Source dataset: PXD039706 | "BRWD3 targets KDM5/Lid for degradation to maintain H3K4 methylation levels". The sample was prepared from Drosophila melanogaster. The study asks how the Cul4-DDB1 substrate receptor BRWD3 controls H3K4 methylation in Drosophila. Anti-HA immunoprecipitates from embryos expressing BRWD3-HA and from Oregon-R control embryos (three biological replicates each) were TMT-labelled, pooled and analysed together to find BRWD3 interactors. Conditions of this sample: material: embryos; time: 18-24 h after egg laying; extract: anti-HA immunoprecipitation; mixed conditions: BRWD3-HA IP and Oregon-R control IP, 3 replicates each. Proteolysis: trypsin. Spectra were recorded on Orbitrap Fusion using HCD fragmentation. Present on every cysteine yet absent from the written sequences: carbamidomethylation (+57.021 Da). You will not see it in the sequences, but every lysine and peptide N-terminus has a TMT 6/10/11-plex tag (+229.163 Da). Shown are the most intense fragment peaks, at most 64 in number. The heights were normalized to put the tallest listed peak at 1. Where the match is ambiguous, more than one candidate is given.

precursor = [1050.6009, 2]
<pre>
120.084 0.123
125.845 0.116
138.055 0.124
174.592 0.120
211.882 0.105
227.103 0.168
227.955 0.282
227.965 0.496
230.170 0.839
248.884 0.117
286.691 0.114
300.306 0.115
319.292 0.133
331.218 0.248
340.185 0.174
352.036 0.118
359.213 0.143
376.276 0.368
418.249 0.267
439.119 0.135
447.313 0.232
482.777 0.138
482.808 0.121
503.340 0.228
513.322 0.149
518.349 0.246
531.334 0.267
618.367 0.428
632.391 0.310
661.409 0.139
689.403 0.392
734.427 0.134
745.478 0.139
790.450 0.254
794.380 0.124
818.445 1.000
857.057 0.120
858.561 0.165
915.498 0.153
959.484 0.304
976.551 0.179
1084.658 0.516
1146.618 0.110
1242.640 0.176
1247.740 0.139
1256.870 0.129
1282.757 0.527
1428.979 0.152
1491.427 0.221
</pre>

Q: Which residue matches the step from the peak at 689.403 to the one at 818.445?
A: The gap equals 129.042 and corresponds to glutamate (E), which has a residue mass of 129.043.

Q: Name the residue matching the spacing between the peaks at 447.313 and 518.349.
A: The residue mass of alanine (A) is 71.037, which matches the gap of 71.036.

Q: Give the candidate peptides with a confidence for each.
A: TSLSAEPTPELLNAAK [secure]

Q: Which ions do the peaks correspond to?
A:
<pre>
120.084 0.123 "unknown"
125.845 0.116 "unknown"
138.055 0.124 "unknown"
174.592 0.120 "unknown"
211.882 0.105 "unknown"
227.103 0.168 "EP internal"
227.955 0.282 "unknown"
227.965 0.496 "unknown"
230.170 0.839 "cleaved tag"
248.884 0.117 "unknown"
286.691 0.114 "unknown"
300.306 0.115 "unknown"
319.292 0.133 "unknown"
331.218 0.248 "b1"
340.185 0.174 "PEL internal"
352.036 0.118 "unknown"
359.213 0.143 "unknown"
376.276 0.368 "y1"
418.249 0.267 "b2"
439.119 0.135 "unknown"
447.313 0.232 "y2"
482.777 0.138 "unknown"
482.808 0.121 "unknown"
503.340 0.228 "a3"
513.322 0.149 "b3-H2O"
518.349 0.246 "y3"
531.334 0.267 "b3"
618.367 0.428 "b4"
632.391 0.310 "y4"
661.409 0.139 "a5"
689.403 0.392 "b5"
734.427 0.134 "unknown"
745.478 0.139 "y5"
790.450 0.254 "a6"
794.380 0.124 "unknown"
818.445 1.000 "b6"
857.057 0.120 "unknown"
858.561 0.165 "y6"
915.498 0.153 "b7"
959.484 0.304 "unknown"
976.551 0.179 "unknown"
1084.658 0.516 "y8"
1146.618 0.110 "unknown"
1242.640 0.176 "b10"
1247.740 0.139 "unknown"
1256.870 0.129 "unknown"
1282.757 0.527 "y10"
1428.979 0.152 "unknown"
1491.427 0.221 "unknown"
</pre>

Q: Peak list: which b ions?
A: b1, b2, b3, b4, b5, b6, b7 and b10.